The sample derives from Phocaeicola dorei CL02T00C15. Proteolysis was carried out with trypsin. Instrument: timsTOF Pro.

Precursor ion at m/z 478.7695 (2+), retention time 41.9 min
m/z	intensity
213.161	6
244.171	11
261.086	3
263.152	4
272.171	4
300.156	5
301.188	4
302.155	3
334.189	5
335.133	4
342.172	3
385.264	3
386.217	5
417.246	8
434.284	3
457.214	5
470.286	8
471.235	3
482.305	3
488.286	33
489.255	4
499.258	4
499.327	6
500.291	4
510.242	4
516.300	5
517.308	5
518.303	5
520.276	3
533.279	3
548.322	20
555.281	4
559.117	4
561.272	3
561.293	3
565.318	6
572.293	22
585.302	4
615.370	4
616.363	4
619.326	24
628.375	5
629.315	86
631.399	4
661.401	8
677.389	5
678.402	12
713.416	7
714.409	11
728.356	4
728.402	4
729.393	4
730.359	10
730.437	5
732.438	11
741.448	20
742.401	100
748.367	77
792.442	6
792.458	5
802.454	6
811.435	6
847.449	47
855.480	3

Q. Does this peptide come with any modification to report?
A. No, nothing to report.

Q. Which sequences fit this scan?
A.
1) TLLGWNPR [near certain, 99%]

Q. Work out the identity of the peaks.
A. 272.171: y2, 386.217: y3, 471.235: LGWN internal, 572.293: y4, 629.315: y5, 742.401: y6, 855.480: y7

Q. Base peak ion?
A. mz=742.401; ion=y6; description=the last 6 residues (LGWNPR), charge 1+

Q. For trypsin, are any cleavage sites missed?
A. None were missed.

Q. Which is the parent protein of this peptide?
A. GDP-mannose 4,6-dehydratase (gmd_2, A0AA37KJJ5), residues 331 to 338 (shared; other genes: 1).

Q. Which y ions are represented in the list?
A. y2, y3, y4, y5, y6 and y7.